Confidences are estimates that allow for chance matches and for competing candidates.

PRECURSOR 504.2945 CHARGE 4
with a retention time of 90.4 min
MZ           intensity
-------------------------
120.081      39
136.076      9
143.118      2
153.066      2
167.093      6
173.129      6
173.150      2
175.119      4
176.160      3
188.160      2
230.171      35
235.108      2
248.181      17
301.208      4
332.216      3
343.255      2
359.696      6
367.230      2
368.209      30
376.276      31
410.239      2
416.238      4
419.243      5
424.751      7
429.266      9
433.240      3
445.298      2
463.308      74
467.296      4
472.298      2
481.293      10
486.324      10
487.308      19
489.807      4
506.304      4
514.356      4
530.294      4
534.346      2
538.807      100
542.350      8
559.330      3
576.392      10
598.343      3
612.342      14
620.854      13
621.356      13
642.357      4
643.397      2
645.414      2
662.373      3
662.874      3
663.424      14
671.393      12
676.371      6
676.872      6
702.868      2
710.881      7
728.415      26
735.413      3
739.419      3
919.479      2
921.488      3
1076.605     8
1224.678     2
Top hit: (+229.16)-HRPDLLDFQSLSK(+229.16), probability 99%
PTMs: a TMT 6/10/11-plex tag on the N-terminus and a TMT 6/10/11-plex tag on K13
Calculated mass: 2013.1413 Da
Precursor mass error: +3.8 ppm
Bonds covered: 10 of 12
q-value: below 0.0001
Observed mass: 2013.149 Da
Ions assigned: {"immonium F": 120.081, "intact tag": 230.171, "y(4)²⁺": 332.216, "b(4)-NH3²⁺": 359.696, "b(1)": 367.230, "b(4)²⁺": 368.209, "y(1)": 376.276, "b(5)-NH3²⁺": 416.238, "b(5)²⁺": 424.751, "y(2)-H2O": 445.298, "y(2)": 463.308, "b(6)²⁺": 481.293, "b(2)-NH3": 506.304, "b(7)-NH3²⁺": 530.294, "b(7)²⁺": 538.807, "y(3)": 576.392, "b(8)²⁺": 612.342, "y(4)-H2O": 645.414, "y(4)": 663.424, "b(9)²⁺": 676.371, "b(9)²⁺ iso1": 676.872, "b(10)-H2O²⁺": 710.881, "b(4)": 735.413, "b(7)": 1076.605}

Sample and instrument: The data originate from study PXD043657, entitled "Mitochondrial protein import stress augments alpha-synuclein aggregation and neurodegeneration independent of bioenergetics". This one is from Mus musculus. Sample details: material: spinal cord, Triton X-100 insoluble fraction; extract: 0.5% Triton X-100 insoluble fraction. The enzyme used for digestion was trypsin. Instrument used: Orbitrap Fusion Lumos.